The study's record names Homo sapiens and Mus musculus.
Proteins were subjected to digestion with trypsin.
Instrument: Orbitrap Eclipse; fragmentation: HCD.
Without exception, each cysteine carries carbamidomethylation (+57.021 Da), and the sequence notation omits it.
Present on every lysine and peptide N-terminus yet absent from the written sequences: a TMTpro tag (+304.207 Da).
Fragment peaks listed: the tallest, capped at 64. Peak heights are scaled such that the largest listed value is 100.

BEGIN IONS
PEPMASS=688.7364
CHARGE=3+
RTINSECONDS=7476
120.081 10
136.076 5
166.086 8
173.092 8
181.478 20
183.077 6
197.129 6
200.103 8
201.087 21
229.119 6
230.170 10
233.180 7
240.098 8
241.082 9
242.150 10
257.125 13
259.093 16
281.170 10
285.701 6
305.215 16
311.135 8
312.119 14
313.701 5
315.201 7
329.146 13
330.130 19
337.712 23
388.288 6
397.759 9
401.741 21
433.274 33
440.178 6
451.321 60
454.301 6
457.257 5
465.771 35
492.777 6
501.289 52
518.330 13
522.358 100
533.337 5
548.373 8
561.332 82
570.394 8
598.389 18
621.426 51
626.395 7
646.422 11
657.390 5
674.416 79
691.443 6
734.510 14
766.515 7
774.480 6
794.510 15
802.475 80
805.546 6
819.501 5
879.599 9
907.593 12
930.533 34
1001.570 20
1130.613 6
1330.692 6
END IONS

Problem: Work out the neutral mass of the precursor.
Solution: Neutral mass = 3 × (m/z − 1.00728) = 2063.187 Da.

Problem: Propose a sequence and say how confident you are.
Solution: QQLQQAEEALVAK
Chance of being right: 99%

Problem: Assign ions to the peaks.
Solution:
- 173.092: internal-AE-CO
- 183.077: internal-AE-H2O
- 200.103: internal-QA
- 201.087: internal-AE
- 241.082: internal-EE-H2O
- 242.150: internal-QL
- 257.125: internal-QQ
- 259.093: internal-EE
- 305.215: intact tag
- 311.135: internal-QAE-H2O
- 312.119: internal-AEE-H2O
- 329.146: internal-QAE
- 330.130: internal-AEE
- 433.274: b1
- 451.321: y1
- 522.358: y2
- 533.337: a2
- 561.332: b2
- 621.426: y3
- 646.422: a3
- 657.390: b3-NH3
- 674.416: b3
- 734.510: y4
- 774.480: a4
- 802.475: b4
- 805.546: y5
- 930.533: b5
- 1001.570: b6
- 1130.613: b7
- 1330.692: b9

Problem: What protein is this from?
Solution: NF-kappa-B essential modulator (IKBKG, Q9Y6K9, Homo sapiens), residues 265 to 277; it is shared, with other genes numbering 1.

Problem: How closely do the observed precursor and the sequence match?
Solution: Referenced to the computed m/z of 688.7363, the error is +0.1 ppm.

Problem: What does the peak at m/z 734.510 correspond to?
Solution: The peak at m/z 734.510 belongs to y4, i.e. the last 4 residues (LVAK), charge 1+.